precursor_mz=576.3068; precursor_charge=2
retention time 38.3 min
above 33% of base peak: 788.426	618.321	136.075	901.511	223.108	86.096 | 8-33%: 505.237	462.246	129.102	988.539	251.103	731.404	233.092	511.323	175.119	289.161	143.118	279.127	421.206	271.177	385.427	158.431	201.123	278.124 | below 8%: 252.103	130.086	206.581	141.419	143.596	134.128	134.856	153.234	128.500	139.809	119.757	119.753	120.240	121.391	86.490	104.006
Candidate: YSLGILSENR
Reliability: confident
Modifications: none; Elemental formula: C50H82N14O17; Calculated mass: 1150.5982 Da; Backbone bonds with an ion: 8 of 9; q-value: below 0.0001; Precursor neutral mass: 1150.599 Da
Peak assignments: 175.119 is y1 +R | 289.161 is y2 +N | 505.237 is y4 +SE | 618.321 is y5 +L | 731.404 is y6 +I | 788.426 is y7 +G | 901.511 is y8 +L | 988.539 is y9 +S | 251.103 is b2 +YS | 421.206 is b4 +LG | 233.092 is b2-H2O | 223.108 is a2 | 201.123 is internal SL | 86.096 is imm L/I | 136.075 is imm Y

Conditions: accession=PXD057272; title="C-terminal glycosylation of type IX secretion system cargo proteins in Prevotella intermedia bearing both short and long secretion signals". The material is from Prevotella intermedia ATCC 25611 = DSM 20706. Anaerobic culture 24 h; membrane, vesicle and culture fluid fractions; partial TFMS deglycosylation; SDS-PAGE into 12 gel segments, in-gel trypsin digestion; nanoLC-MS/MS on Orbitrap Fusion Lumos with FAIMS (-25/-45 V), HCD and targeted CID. Conditions of this sample: strain: ATCC 25611; medium: brain-heart infusion and tryptic soy broth with hemin, vitamin K and cysteine; time: 24 h growth. Digestion was done with trypsin. Acquisition instrument: Orbitrap Fusion Lumos.